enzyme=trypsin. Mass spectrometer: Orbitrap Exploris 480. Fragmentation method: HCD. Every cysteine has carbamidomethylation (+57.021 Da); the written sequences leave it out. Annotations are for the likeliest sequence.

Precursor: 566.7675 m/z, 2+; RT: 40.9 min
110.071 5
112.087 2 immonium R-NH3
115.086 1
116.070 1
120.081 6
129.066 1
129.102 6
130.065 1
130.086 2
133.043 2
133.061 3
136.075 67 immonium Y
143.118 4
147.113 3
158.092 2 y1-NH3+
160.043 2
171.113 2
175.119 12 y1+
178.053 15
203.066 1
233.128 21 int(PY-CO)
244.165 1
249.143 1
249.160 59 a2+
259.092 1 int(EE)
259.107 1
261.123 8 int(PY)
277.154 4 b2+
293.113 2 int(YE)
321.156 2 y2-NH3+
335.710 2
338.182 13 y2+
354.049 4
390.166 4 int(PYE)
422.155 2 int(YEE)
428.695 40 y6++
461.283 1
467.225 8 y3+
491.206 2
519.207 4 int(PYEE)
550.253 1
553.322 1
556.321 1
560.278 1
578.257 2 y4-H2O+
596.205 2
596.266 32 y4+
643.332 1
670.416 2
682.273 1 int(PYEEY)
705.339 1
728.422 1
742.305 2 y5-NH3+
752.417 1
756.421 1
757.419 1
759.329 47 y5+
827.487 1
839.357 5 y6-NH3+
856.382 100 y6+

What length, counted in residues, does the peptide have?
Number of residues: 8.

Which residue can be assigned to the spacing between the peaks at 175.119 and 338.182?
The peaks are 163.063 apart, matching tyrosine (Y) with residue mass 163.063.

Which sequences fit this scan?
YIPYEEYR
Probability: 0.99

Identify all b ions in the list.
b2.

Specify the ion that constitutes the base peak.
At m/z 856.382 the ion is y6+, which denotes the last 6 residues (PYEEYR), charge 1+.